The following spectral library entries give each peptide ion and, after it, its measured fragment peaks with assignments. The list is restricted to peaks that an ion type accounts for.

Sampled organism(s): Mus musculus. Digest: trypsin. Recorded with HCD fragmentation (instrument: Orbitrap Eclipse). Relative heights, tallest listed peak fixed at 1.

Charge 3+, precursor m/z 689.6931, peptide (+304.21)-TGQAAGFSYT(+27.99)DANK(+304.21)
120.0806 (0.81) <immonium F>;
136.0755 (0.64) <immonium Y>;
177.1020 (0.12) <int(GF-CO)>;
186.0870 (0.04) <int(GQ)>;
205.0969 (0.05) <int(GF)>;
207.1129 (0.03) <int(FS-CO)>;
217.0968 (0.08) <int(FS-H2O)>;
223.1075 (0.31) <int(SY-CO)>;
235.1075 (0.07) <int(FS)>;
251.1023 (0.12) <int(SY)>;
274.1183 (0.13) <int(GFS-H2O)>;
292.1288 (0.06) <int(GFS)>;
305.2141 (0.49) <whole tag>;
367.2113 (0.14) <y4-H2O 2+>;
378.2665 (0.03) <a1>;
406.2617 (0.22) <b1>;
408.1398 (0.03) <int(YT(+27.99)D)>;
433.3088 (0.03) <y1-H2O>;
451.3194 (0.83) <y1>;
463.2827 (0.12) <b2>;
548.3354 (0.09) <y2-NH3>;
563.3467 (0.12) <a3>;
565.3622 (0.51) <y2>;
591.3416 (0.76) <b3>;
619.3733 (0.06) <y3-NH3>;
634.3846 (0.13) <a4>;
636.3992 (0.27) <y3>;
662.3782 (0.73) <b4>;
705.4207 (0.08) <a5>;
716.3865 (0.03) <b5-NH3>;
733.4155 (0.57) <b5>;
751.4262 (0.18) <y4>;
790.4368 (1.00) <b6>;
862.4573 (0.23) <y5-H2O>;
880.4681 (0.06) <y5>;
909.5101 (0.14) <a7>;
937.5054 (0.17) <b7>;
1006.5258 (0.19) <b8-H2O>;
1024.5366 (0.10) <b8>;
1130.5641 (0.05) <y7>
Assignment confidence: good

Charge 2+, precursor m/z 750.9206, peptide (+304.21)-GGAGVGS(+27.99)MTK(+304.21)
305.2145 (0.70) <whole tag>;
362.2355 (0.21) <b1>;
419.2574 (0.24) <b2>;
451.3195 (1.00) <y1>;
462.2994 (0.16) <a3>;
490.2944 (0.28) <b3>;
547.3154 (0.51) <b4>;
552.3670 (0.23) <y2>;
618.3889 (0.40) <a5>;
646.3843 (0.43) <b5>;
683.4089 (0.08) <y3>;
703.4054 (0.13) <b6>;
818.4314 (0.17) <b7>;
855.4557 (0.35) <y5>;
921.4768 (0.09) <a8>;
949.4695 (0.12) <b8>;
1011.5480 (0.22) <y7>;
1050.5172 (0.10) <b9>;
1082.5817 (0.11) <y8>
Assignment confidence: good

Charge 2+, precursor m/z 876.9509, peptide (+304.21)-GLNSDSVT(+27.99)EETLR
112.0869 (0.04) <immonium R-NH3>;
158.0924 (0.17) <y1-NH3>;
175.1189 (0.80) <y1>;
187.1441 (0.14) <int(TL-CO)>;
202.0822 (0.05) <int(NS)>;
215.1390 (0.06) <int(TL)>;
271.1765 (0.13) <y2-NH3>;
288.2032 (0.18) <y2>;
305.2146 (0.10) <whole tag>;
317.1093 (0.04) <int(NSD)>;
334.2412 (0.04) <a1>;
362.2361 (0.27) <b1>;
371.2406 (0.05) <y3-H2O>;
372.2241 (0.06) <y3-NH3>;
389.2507 (0.42) <y3>;
404.1409 (0.05) <int(NSDS)>;
447.3250 (0.12) <a2>;
475.3200 (0.19) <b2>;
500.2821 (0.05) <y4-H2O>;
501.2668 (0.04) <y4-NH3>;
518.2933 (0.45) <y4>;
589.3629 (0.20) <b3>;
647.3359 (0.09) <y5>;
676.3949 (0.06) <b4>;
758.3677 (0.08) <y6-H2O>;
791.4214 (0.29) <b5>;
860.4428 (0.12) <b6-H2O>;
868.4360 (0.05) <precursor-NH3 2+>;
944.4689 (0.04) <y8-H2O>;
949.5280 (0.04) <a7>;
962.4786 (1.00) <y8>;
977.5206 (0.05) <b7>;
1060.4802 (0.04) <y9-NH3>;
1077.5055 (0.07) <y9>;
1164.5360 (0.09) <y10>;
1261.5546 (0.06) <y11-NH3>;
1278.5802 (0.08) <y11>;
1364.6494 (0.04) <b10>;
1391.6666 (0.04) <y12>
Assignment confidence: good

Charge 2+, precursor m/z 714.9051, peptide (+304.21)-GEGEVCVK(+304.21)
305.2146 (0.48) <whole tag>;
316.1138 (0.03) <int(EGE)>;
362.2357 (0.20) <b1>;
389.1498 (0.03) <int(GEVC)>;
451.3198 (0.86) <y1>;
463.2835 (0.14) <a2>;
491.2785 (0.37) <b2>;
548.2996 (0.18) <b3>;
550.3884 (0.38) <y2>;
649.3477 (0.25) <a4>;
653.3974 (0.63) <y3>;
677.3424 (1.00) <b4>;
705.8989 (0.05) <precursor-H2O 2+>;
748.4155 (0.15) <a5>;
752.4661 (0.30) <y4>;
758.4022 (0.04) <b5-H2O>;
776.4106 (0.58) <b5>;
851.4248 (0.05) <a6>;
879.4196 (0.76) <b6>;
938.5295 (0.24) <y6>;
950.4923 (0.18) <a7>;
978.4879 (0.52) <b7>;
1067.5726 (0.09) <y7>
Assignment confidence: firm